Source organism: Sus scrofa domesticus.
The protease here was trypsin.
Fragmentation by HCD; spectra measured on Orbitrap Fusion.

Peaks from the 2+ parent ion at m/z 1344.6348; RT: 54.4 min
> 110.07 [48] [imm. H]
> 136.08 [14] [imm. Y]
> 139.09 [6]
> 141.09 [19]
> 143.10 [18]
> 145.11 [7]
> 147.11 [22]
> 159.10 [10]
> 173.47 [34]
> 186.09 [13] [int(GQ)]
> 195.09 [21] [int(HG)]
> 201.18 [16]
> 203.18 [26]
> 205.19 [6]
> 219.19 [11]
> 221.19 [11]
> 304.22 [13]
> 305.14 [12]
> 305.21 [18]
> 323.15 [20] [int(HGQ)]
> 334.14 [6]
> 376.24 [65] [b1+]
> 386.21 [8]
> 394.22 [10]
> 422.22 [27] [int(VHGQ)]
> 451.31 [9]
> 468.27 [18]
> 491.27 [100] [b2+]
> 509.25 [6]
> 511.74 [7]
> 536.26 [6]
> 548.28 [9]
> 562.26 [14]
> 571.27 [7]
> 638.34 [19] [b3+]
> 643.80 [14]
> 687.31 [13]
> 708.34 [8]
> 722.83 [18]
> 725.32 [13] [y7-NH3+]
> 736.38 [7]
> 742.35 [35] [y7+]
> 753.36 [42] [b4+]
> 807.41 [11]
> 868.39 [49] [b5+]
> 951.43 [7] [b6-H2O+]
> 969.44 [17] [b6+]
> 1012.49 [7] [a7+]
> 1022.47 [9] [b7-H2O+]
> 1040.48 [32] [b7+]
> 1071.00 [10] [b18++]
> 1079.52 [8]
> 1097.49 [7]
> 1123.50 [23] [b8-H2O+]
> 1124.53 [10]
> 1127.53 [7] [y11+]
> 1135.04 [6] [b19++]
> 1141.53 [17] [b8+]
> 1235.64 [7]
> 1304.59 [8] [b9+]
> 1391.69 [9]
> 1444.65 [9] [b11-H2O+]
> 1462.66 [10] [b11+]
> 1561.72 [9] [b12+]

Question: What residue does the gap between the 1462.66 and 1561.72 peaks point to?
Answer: The spacing of 99.06 matches valine (V), whose residue mass is 99.07.

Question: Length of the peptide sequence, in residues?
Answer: Residue count: 23.

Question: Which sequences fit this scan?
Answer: [+304.2054]-ADFDDTATYSAVATNVHGQVSTN, probability 99%